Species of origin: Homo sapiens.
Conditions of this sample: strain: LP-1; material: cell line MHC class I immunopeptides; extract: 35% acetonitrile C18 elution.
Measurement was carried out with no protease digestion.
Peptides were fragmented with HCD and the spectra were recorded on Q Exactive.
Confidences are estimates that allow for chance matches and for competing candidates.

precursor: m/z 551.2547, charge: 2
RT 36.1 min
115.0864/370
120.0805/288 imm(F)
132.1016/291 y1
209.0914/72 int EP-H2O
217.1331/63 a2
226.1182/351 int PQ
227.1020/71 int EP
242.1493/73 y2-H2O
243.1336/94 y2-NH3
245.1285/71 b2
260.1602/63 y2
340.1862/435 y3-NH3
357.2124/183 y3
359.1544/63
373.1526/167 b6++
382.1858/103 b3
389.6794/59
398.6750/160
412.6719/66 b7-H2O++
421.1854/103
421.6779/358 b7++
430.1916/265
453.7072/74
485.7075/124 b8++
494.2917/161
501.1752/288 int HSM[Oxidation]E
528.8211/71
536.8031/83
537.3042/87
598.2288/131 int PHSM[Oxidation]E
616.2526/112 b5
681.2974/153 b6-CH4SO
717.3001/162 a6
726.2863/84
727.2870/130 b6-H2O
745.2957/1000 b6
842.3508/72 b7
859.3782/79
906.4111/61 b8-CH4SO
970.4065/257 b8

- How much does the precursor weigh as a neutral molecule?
  1100.495 Da = 2 × (m/z − 1.00728).

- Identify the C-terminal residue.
  L/I, leucine or isoleucine.

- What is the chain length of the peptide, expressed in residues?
  9 amino acid residues.

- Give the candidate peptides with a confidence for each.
  FPHSM[Oxidation]EPQL, 99%

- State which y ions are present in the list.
  y1, y2 and y3.

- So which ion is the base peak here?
  m/z 745.2957: b6, the first 6 residues (FPHSME), charge 1+.

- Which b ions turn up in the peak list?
  b2, b3, b5, b6, b7 and b8.

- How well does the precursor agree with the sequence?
  Calculated m/z 551.2553 implies an error of -1.1 ppm.